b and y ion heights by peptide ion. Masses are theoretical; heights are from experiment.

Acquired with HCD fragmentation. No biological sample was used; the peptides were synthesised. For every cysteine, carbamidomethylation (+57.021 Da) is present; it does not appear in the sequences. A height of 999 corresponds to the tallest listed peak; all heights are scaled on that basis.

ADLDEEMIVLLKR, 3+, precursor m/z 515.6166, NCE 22
[187.0713,260][b2] [300.1554,60][b3] [415.1823,30][b4] [416.2980,10][y3] [436.7911,20][y7++] [501.3124,70][y8++]
[529.3820,20][y4] [565.8337,260][y9++] [623.3472,709][y10++] [628.4504,30][y5] [679.8892,999][y11++] [737.4027,280][y12++]
[741.5345,10][y6]

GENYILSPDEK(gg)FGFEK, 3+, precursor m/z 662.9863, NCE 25
[147.1128,40][y1] [187.0713,260][b2] [276.1554,40][y2] [301.1143,210][b3] [423.2238,20][y3] [435.2294,20][y6++]
[464.1776,150][b4] [480.2453,80][y4] [499.7507,20][y7++] [557.2642,30][y8++] [577.2617,90][b5] [605.7906,999][y9++]
[627.3137,130][y5] [649.3066,799][y10++] [690.3457,30][b6] [705.8486,450][y11++] [762.3907,380][y12++] [777.3777,10][b7]
[843.9223,170][y13++] [869.4516,50][y6] [900.9438,180][y14++] [998.4942,40][y7] [1113.5211,40][y8] [1210.5739,230][y9]
[1297.6060,160][y10] [1410.6899,80][y11]

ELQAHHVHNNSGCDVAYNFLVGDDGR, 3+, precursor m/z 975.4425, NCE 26
[232.1404,200][y2] [347.1674,200][y3] [519.2158,599][y5] [590.7839,67][b10++] [618.2842,333][y6] [662.8107,67][b12++]
[731.3682,333][y7] [800.3395,999][b14++] [800.8566,400][y14++] [815.4158,200][b7] [849.8737,666][b15++] [878.4366,266][y8]
[885.3923,999][b16++] [952.4748,200][b8] [966.9240,466][b17++] [992.4796,599][y9] [1023.9454,333][b18++] [1055.4558,200][y19++]
[1097.4796,400][b19++] [1154.0216,333][b20++] [1155.5430,666][y10] [1173.5194,200][y21++] [1203.5558,333][b21++] [1226.5801,666][y11]
[1242.0490,133][y22++] [1277.5675,200][y23++] [1325.6484,67][y12]

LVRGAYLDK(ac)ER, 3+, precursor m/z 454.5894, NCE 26
[175.1190,50][y1] [237.6372,20][y3++] [249.1634,30][b5++] [295.1506,40][y4++] [304.1616,110][y2] [330.6950,30][b6++]
[351.6927,80][y5++] [369.2609,10][b3] [444.7505,10][b8++] [474.2671,290][y3] [497.3195,170][b5] [575.3042,80][y9++]
[589.2940,999][y4] [624.8384,100][y10++] [660.3828,819][b6] [702.3781,230][y5] [773.4669,70][b7] [865.4414,20][y6]
[888.4938,30][b8]

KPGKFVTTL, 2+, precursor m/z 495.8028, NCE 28
[132.1019,170][y1] [226.1550,90][b2] [233.1496,529][y2] [283.1765,100][b3] [329.2078,10][b6++] [334.1973,80][y3]
[379.7316,90][b7++] [411.2714,60][b4] [430.2554,360][b8++] [431.7553,270][y8++] [558.3398,40][b5] [580.3341,20][y5]
[657.4083,270][b6] [708.4291,20][y6] [758.4559,440][b7] [765.4505,160][y7] [859.5036,170][b8] [862.5033,999][y8]

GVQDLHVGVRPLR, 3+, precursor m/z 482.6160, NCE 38
[157.0972,180][b2] [175.1190,390][y1] [285.1557,30][b3] [349.2270,250][y6++] [385.2558,270][y3] [398.7612,420][y7++]
[467.2907,579][y8++] [523.8327,999][y9++] [541.3569,120][y4] [581.3462,629][y10++] [636.3646,130][b12++] [640.4253,100][y5]
[645.3755,579][y11++] [697.4468,150][y6] [796.5152,110][y7] [933.5741,30][y8]